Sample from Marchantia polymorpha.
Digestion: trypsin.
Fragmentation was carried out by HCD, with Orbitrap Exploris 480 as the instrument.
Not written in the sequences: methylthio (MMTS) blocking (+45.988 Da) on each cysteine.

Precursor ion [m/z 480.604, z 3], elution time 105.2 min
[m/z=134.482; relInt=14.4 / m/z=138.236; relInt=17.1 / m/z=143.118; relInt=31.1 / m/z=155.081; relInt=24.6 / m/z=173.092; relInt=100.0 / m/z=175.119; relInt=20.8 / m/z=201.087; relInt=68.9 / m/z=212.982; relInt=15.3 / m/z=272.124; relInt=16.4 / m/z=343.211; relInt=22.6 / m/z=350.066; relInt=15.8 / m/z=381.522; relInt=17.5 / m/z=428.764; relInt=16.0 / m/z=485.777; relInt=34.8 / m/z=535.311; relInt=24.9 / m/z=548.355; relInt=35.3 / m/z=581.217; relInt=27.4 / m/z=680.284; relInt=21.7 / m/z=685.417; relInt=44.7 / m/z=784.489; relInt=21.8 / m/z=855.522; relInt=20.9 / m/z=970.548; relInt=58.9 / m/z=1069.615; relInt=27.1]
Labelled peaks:
175.119	y1 +R
548.355	y4 +FIL
685.417	y5 +H
343.211	y5^2
784.489	y6 +V
855.522	y7 +A
970.548	y8 +D
485.777	y8^2
1069.615	y9 +V
535.311	y9^2
201.087	b2 +AE
272.124	b3 +A
173.092	a2
Peptide matches:
1. AEAVVDAVHFILR: almost certain
Formula: C66H106N18O18 | Share of listed intensity explained: 71% | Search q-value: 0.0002 | Cleavage: one end was not made by the enzyme | Order not shown by the fragments: A1-E2, F10-L12